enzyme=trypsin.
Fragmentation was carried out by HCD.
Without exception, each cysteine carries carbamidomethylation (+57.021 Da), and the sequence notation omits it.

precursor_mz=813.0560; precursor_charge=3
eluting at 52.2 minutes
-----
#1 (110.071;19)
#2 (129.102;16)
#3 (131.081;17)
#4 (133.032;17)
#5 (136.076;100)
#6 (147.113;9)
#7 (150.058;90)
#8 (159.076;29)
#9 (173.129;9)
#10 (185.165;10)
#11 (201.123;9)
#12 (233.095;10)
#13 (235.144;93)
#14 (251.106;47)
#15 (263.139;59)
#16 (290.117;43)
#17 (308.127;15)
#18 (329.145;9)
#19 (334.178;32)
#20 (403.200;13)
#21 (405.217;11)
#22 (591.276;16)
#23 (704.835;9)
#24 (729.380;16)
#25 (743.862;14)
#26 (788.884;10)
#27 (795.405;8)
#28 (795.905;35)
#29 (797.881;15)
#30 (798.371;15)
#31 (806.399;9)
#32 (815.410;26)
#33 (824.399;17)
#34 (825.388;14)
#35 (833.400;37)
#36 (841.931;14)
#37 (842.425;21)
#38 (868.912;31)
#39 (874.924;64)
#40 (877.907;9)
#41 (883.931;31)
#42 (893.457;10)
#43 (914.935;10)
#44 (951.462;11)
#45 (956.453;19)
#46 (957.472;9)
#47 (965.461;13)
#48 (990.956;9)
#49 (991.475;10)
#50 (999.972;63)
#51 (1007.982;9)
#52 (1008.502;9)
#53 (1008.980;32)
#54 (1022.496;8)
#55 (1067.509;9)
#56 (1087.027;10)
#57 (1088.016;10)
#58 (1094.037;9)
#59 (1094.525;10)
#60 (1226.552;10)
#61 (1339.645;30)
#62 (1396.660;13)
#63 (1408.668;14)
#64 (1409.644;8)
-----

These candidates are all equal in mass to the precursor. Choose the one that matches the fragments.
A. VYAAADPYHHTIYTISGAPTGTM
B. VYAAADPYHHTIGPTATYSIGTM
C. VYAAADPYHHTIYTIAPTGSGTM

Option B, VYAAADPYHHTIGPTATYSIGTM. Number of matched b and y ions: 11 for A, 17 for B and 11 for C.

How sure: almost certain, 99%
Assigned peaks:
110.071 → H immonium
131.081 → int GT-CO
136.076 → Y immonium
150.058 → y1
159.076 → int GT
173.129 → int SI-CO
201.123 → int SI
233.095 → y2-H2O
235.144 → a2
251.106 → y2
263.139 → b2
290.117 → y3-H2O
308.127 → y3
329.145 → int AAAD
334.178 → b3
403.200 → y4-H2O
405.217 → b4
591.276 → b6
788.884 → b15-H2O²⁺
797.881 → b15²⁺
824.399 → b16-H2O²⁺
825.388 → y8-H2O
833.400 → b16²⁺
874.924 → b17-H2O²⁺
883.931 → b17²⁺
914.935 → y17-H2O²⁺
956.453 → b18-H2O²⁺
965.461 → b18²⁺
999.972 → b19-H2O²⁺
1007.982 → y19-H2O²⁺
1008.980 → b19²⁺
1088.016 → y21²⁺
1094.037 → b21²⁺
1226.552 → b11
1339.645 → b12
1396.660 → b13